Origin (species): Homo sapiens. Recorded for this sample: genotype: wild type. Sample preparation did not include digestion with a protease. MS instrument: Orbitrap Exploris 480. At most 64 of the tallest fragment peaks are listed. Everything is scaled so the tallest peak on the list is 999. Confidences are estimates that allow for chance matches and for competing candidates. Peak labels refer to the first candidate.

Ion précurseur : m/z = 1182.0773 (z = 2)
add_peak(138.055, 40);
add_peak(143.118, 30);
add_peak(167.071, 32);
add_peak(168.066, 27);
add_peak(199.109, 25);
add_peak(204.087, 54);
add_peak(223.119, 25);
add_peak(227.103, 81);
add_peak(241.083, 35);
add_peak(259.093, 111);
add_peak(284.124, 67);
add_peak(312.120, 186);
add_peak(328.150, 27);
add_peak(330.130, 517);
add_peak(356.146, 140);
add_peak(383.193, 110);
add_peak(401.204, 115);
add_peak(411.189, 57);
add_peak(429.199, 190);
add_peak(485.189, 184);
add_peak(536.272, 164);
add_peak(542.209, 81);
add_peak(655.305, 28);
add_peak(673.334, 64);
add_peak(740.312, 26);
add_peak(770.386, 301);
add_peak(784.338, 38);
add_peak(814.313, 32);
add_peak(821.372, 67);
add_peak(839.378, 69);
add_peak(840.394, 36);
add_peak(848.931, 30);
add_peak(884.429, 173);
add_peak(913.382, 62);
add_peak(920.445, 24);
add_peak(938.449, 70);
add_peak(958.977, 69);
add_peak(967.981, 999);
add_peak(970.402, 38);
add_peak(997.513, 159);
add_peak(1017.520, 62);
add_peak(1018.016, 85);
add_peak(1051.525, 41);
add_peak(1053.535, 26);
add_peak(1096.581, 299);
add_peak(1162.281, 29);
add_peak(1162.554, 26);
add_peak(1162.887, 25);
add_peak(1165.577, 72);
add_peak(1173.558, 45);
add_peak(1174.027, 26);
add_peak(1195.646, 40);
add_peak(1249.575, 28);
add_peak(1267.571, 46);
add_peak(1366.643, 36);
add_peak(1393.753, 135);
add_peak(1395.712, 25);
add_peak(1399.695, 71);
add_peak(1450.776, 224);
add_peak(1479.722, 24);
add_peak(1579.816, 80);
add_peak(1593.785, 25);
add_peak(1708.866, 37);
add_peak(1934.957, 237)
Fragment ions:
y5 536.272
y6 673.334
y7 770.386
y8 884.429
y9 997.513
y10 1096.581
y11 1195.646
y13 1393.753
y14 1450.776
y15 1579.816
y16 1708.866
y18 1934.957
y18++ 967.981
y19++ 1017.520
b2 259.093
b3 330.130
b4 429.199
b7 784.338
b8 913.382
b9 970.402
b12 1267.571
b13 1366.643
b14 1479.722
y18-H2O++ 958.977
b2-H2O 241.083
b3-H2O 312.120
b4-H2O 411.189
a4 401.204
precursor-NH3++ 1173.558
int(PT) 199.109
int(PE) 227.103
int(EGP) 284.124
int(PEE) 356.146
int(PEEE) 485.189
int(PEEEG) 542.209
y19++ isotope 1018.016
Best match: EEAVPEEEGPTVVLNPHPSLGY
Reliability: confident, 99%
Elemental formula: C105H159N25O37 | Precursor error: +3.0 ppm | Share of listed intensity explained: 82% | Backbone bonds with an ion: 14 of 21 | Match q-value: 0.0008 | Precursor neutral mass: 2362.140 Da